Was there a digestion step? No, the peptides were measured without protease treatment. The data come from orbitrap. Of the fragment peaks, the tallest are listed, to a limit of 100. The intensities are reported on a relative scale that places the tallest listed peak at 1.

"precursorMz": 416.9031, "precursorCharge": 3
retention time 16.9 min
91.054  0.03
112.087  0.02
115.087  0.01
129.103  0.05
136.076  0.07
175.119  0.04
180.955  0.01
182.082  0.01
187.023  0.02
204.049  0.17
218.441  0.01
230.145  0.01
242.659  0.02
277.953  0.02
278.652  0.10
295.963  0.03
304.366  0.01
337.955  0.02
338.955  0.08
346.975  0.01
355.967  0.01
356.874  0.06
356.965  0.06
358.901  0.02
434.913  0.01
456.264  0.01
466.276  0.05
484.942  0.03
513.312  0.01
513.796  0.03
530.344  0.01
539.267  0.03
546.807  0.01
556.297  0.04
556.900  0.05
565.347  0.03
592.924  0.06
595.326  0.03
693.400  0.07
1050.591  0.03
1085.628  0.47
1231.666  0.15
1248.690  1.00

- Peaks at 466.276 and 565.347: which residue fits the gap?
  The difference is 99.071, which corresponds to valine (V), residue mass 99.068.

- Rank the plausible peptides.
  RQRDQVKRY
Confidence: very high

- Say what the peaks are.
    112.087 imm. R-NH3
  136.076 imm. Y
  182.082 y1
  278.652 b4++
  456.264 b7++
  466.276 y3
  539.267 b4-NH3
  546.807 y8++
  556.297 b4
  565.347 y4
  693.400 y5
  1050.591 b8-NH3
  1248.690 parent

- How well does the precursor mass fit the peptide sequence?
  Error +2.2 ppm vs. calculated m/z 416.9022.

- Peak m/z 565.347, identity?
  m/z 565.347 is identified as y4, representing the last 4 residues (VKRY), charge 1+.

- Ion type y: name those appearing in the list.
  y1, y3, y4, y5 and y8.